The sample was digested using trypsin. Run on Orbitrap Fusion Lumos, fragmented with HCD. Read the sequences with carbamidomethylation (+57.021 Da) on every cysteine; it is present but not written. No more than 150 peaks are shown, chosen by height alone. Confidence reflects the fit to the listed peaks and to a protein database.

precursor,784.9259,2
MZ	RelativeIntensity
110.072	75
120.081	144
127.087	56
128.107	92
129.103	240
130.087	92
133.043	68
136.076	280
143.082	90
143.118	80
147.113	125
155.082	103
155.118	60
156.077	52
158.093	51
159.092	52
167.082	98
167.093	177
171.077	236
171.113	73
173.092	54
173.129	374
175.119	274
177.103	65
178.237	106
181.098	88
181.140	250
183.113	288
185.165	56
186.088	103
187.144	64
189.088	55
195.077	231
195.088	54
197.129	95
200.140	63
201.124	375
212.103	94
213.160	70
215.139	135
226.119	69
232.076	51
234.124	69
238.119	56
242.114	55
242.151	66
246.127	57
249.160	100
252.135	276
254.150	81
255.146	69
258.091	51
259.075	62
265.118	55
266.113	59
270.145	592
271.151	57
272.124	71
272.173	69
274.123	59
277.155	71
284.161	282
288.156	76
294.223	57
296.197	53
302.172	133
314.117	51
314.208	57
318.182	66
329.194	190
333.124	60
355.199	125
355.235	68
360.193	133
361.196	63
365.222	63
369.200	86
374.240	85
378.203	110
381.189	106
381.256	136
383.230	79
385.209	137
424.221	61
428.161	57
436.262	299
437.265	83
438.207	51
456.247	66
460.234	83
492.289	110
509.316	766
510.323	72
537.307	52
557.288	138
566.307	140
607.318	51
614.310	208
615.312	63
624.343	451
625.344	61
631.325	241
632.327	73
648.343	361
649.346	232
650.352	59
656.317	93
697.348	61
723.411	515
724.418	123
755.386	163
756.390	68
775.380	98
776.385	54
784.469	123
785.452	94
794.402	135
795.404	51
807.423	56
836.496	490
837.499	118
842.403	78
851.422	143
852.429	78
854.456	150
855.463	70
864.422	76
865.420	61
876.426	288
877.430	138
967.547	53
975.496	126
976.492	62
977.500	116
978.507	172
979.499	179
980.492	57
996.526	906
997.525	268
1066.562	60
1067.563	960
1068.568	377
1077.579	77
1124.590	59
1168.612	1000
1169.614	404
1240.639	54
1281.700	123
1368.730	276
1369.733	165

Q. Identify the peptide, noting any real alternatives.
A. VTSLTACLVDQSLR(+6.02)
Conf.: near certain, 99%

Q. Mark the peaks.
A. 181.140 y1, 294.223 y2, 381.256 y3, 509.316 y4, 624.343 y5, 723.411 y6, 836.496 y7, 996.526 y8, 1067.563 y9, 1168.612 y10, 1281.700 y11, 1368.730 y12, 201.124 b2, 288.156 b3, 492.289 y4-NH3, 607.318 y5-NH3, 978.507 y8-H2O, 979.499 y8-NH3, 183.113 b2-H2O, 270.145 b3-H2O, 383.230 b4-H2O, 173.129 a2, 155.082 TA-H2O internal, 171.077 TS-H2O internal, 173.092 TA internal, 185.165 LV-CO internal, 187.144 LT-CO internal, 189.088 TS internal, 197.129 LT-H2O internal, 213.160 LV internal, 215.139 LT internal, 232.076 AC internal, 246.127 CL-CO internal, 274.123 CL internal, 284.161 TSL-H2O internal, 302.172 TSL internal, 333.124 TAC internal, 456.247 LVDQ internal, 133.043 imm. C(cam), 271.151 b3-H2O iso1, 510.323 y4 iso1, 625.344 y5 iso1, 724.418 y6 iso1, 837.499 y7 iso1, 997.525 y8 iso1, 1068.568 y9 iso1, 1169.614 y10 iso1, 1369.733 y12 iso1

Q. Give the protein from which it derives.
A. Thy-1 membrane glycoprotein (THY1, P04216), residues 22 to 35.

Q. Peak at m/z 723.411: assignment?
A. The ion at m/z 723.411 is y6, corresponding to the last 6 residues (VDQSLR), charge 1+.